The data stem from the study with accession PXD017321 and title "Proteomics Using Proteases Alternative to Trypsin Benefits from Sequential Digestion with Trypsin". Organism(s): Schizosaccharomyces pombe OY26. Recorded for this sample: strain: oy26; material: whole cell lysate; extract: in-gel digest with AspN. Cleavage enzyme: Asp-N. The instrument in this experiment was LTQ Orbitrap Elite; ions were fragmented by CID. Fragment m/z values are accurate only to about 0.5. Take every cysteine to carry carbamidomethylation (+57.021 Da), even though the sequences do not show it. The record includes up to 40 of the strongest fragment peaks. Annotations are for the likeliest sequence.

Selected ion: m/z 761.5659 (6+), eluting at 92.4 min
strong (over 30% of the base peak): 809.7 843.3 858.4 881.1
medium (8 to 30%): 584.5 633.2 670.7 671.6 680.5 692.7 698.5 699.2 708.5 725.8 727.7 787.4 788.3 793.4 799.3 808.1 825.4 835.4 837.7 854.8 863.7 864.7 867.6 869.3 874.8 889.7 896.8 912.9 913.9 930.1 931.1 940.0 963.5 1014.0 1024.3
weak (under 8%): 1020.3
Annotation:
808.1  b13++
1020.3  y8-H2O+
Proposed peptide: DYITKM[Oxidation]PEHQKNIYFITGESKQAVENSPFLEIFRAKKF with an M+1 precursor
Certainty: toss-up
Not ruled out: none
Measured neutral mass: 4563.352 Da (M+1 peak)